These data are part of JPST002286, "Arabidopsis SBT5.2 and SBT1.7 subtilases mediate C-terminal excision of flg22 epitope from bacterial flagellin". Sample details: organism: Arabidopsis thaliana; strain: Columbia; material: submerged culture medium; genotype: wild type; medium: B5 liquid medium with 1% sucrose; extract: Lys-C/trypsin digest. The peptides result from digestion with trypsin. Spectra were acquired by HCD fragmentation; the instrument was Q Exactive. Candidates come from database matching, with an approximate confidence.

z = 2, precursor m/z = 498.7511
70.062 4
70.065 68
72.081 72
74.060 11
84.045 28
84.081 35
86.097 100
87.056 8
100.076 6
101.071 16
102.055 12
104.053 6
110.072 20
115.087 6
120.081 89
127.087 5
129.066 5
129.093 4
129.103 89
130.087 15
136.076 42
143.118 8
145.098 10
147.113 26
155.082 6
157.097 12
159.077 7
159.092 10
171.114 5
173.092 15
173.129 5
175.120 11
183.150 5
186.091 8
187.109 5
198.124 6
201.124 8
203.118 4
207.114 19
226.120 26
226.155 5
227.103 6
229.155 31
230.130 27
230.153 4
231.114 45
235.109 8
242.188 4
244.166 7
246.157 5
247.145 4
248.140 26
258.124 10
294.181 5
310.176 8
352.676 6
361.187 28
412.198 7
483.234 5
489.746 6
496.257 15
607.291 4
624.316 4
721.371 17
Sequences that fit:
1. QFPQWYK, confident, 99%
Modifications: none
Chemical formula: C50H65N11O11
Precursor error: +1.1 ppm
Explained intensity: 49%
Observed mass: 995.488 Da
Identified fragments:
147.113: y1 +K
310.176: y2 +Y
496.257: y3 +W
624.316: y4 +Q
721.371: y5 +P
361.187: y5++
129.103: y1-H2O
130.087: y1-NH3
607.291: y4-NH3
352.676: y5-NH3++
258.124: b2-H2O
483.234: b4-H2O
101.071: a1
248.140: a2
489.746: parent-H2O++
412.198: internal PQW
70.065: immonium P
84.045: immonium Q-NH3
84.081: immonium K-NH3
120.081: immonium F
136.076: immonium Y
159.092: immonium W